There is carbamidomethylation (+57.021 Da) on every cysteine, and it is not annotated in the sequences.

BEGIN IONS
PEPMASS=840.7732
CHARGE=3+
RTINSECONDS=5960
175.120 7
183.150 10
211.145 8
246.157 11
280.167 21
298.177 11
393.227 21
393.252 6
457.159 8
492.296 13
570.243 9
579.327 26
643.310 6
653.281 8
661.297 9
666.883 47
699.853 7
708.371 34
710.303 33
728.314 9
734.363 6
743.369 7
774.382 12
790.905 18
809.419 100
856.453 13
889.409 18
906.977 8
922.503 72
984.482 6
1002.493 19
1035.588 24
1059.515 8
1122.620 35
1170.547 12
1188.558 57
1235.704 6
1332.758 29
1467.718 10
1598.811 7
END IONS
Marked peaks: y1 +R 175.12, y2 +A 246.16, y3 +F 393.23, y4 +V 492.30, y5 +S 579.33, y6 +E 708.37, y7 +T 809.42, y8 +I 922.50, y9 +L 1035.59, y10 +S 1122.62, y11 +L 1235.70, y12 +P 1332.76, y12 2+ 666.88, b6 661.30, b7 +L 774.38, b8 +D 889.41, b9 +L 1002.49, b10 +G 1059.52, b11 +E 1188.56, b15 1598.81, b9-H2O 984.48, b11-H2O 1170.55, b14-H2O 1467.72, internal-PL-CO 183.15, internal-PL 211.15, internal-PLS-H2O 280.17, internal-PLS 298.18
Peptide call: WTSQSALDLGEPLSLITESVFAR
Certainty: 99%
Monoisotopic mass: 2519.2908 Da; Mass error: +2.8 ppm; Share of listed intensity explained: 82%; Cleavages seen: 17 of 22; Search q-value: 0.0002; Taxon: Escherichia coli; Measured neutral mass: 2519.298 Da; Residues the ladder does not order: W1-A6

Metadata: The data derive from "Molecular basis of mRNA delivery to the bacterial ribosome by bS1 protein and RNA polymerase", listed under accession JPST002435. Sample: Escherichia coli. Recorded for this sample: fraction: peptide SEC fraction 7. Digest: trypsin. Note that the data were acquired on Orbitrap Fusion Lumos with HCD fragmentation.